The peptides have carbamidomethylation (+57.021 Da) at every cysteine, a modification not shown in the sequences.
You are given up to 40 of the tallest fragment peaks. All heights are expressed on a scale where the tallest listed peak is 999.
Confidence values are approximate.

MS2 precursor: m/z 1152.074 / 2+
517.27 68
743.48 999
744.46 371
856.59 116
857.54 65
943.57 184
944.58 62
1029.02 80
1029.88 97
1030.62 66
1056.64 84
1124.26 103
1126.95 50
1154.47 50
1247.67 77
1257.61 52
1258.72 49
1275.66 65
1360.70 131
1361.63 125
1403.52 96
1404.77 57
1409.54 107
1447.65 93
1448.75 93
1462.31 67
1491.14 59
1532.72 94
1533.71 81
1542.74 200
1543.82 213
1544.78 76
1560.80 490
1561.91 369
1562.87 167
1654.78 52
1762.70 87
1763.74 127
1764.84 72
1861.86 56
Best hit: KLAEVTEEEW[+31.9898]LSIPEVGDAR
Certainty: 90%
Mods: dioxidation on W10; Monoisotopic mass: 2302.1329 Da; Bond coverage: 9 of 19; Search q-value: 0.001; From protein: Pre-mRNA-processing factor 6 (PRPF6, O94906); Position in protein: 148-167; Measured neutral mass: 2302.133 Da
Fragment assignments: y5+ 517.27; y7+ 743.48; y8+ 856.59; y9+ 943.57; y10+ 1056.64; y12+ 1403.52; y13+ 1532.72; y15+ 1762.70; y16+ 1861.86; b10+ 1247.67; b11+ 1360.70; b12+ 1447.65; b13+ 1560.80; y11-NH3+ 1257.61; b13-H2O+ 1542.74; b13-NH3+ 1543.82; b18++ or b9+ 1029.88; y7+ isotope 744.46; y8+ isotope 857.54; y9+ isotope 944.58; y11-NH3+ isotope 1258.72; b11+ isotope 1361.63; b12+ isotope 1448.75; y13+ isotope 1533.71; b13-NH3+ isotope 1544.78; b13+ isotope 1561.91

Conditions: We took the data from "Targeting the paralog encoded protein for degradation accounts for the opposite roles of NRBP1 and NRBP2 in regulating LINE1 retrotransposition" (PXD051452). The sample was taken from Homo sapiens. Sample conditions: strain: MCF-7; material: cells; extract: immunoprecipitate, in-gel trypsin digest. enzyme=trypsin. MS2 resolution: low (0.5 m/z tolerance).